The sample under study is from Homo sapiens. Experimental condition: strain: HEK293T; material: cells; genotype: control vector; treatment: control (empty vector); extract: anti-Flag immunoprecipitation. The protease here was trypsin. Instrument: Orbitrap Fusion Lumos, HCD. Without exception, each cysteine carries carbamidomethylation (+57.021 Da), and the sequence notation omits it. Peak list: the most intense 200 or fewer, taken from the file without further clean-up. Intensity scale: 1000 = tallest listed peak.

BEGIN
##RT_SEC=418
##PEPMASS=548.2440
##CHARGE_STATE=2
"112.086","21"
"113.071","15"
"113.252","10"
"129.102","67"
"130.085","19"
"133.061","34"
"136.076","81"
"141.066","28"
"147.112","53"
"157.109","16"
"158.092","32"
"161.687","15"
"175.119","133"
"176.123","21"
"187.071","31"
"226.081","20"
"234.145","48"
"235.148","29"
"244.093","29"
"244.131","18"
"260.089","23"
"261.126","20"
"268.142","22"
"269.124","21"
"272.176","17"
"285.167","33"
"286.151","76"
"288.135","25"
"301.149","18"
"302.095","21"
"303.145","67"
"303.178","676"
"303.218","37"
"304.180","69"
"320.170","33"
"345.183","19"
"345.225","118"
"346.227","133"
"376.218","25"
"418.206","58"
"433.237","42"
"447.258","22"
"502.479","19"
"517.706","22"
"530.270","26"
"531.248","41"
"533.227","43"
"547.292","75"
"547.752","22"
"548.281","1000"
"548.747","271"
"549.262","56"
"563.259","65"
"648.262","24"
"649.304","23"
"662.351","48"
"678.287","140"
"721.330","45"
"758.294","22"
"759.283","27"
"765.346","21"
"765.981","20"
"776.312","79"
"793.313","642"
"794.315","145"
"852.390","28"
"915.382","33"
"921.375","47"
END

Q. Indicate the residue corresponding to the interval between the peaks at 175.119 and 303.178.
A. Measured gap 128.059 versus residue mass 128.059: a match to glutamine (Q).

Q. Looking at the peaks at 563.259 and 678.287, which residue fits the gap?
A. The distance between the peaks is 115.028, which fits the residue mass of aspartate (D), 115.027.

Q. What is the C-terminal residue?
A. Arginine, symbol R.

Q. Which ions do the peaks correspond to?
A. 175.119 = y_1, 303.178 = y_2, 418.206 = y_3, 533.227 = y_4, 648.262 = y_5, 776.312 = y_6, 320.170 = b_2, 563.259 = b_4, 678.287 = b_5, 793.313 = b_6, 921.375 = b_7, 157.109 = y_1-18, 158.092 = y_1-17, 285.167 = y_2-18, 286.151 = y_2-17, 758.294 = y_6-18, 759.283 = y_6-17, 915.382 = y_7-17, 303.145 = b_2-17, 244.093 = int QD, 112.086 = imm R-17, 136.076 = imm Y, 176.123 = y_1 iso1, 304.180 = y_2 iso1, 794.315 = b_6 iso1

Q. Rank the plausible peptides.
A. {"YRQDDDQR": "confident, 99%"}

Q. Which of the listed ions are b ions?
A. b2, b4, b5, b6 and b7.